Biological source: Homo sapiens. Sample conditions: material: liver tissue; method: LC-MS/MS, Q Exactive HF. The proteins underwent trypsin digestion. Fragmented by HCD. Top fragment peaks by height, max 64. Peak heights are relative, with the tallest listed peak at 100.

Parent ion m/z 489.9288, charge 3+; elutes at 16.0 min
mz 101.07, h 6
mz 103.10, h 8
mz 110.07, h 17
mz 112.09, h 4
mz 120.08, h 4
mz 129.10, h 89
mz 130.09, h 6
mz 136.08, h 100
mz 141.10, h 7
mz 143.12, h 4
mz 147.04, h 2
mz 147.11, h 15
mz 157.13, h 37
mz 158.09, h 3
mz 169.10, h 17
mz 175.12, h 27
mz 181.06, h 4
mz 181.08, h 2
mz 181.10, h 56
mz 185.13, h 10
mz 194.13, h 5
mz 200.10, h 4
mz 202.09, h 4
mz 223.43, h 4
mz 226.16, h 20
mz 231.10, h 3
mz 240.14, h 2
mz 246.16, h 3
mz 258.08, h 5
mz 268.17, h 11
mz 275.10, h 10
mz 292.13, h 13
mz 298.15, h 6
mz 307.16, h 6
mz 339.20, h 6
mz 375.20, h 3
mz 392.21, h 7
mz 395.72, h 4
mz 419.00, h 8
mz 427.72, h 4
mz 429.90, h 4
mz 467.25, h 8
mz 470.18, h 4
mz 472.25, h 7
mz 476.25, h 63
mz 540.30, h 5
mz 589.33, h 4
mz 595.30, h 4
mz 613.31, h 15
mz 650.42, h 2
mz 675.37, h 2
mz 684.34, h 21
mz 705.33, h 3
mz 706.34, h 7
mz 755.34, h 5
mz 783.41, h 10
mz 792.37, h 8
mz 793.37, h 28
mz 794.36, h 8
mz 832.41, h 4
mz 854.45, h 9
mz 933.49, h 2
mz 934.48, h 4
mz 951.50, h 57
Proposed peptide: YQPKPAVAHTAER (confidence 99%)
Modified residues: none; Molecular formula: C65H102N20O19; Theoretical neutral mass: 1466.7630 Da; Error: +1.1 ppm; Backbone bonds with an ion: 10 of 12; Taxon: Homo sapiens; Observed mass: 1466.765 Da; Order not shown by the fragments: Y1-Q2, A11-E12
Marked peaks: 101.07: imm(Q); 110.07: imm(H); 112.09: imm(R-NH3); 136.08: imm(Y); 141.10: internal-PA-CO; 158.09: y(1)-NH3; 169.10: internal-PA; 175.12: y(1); 226.16: internal-PK; 268.17: internal-PAV; 275.10: b(2)-NH3; 292.13: b(2); 298.15: y(5)-H2O++; 307.16: y(5)++; 339.20: internal-PAVA; 375.20: y(3); 392.21: y(7)++; 427.72: y(8)++; 467.25: y(9)-H2O++; 476.25: y(4); 540.30: y(10)++; 595.30: y(5)-H2O; 613.31: y(5); 684.34: y(6); 783.41: y(7); 854.45: y(8); 933.49: y(9)-H2O; 934.48: y(9)-NH3; 951.50: y(9)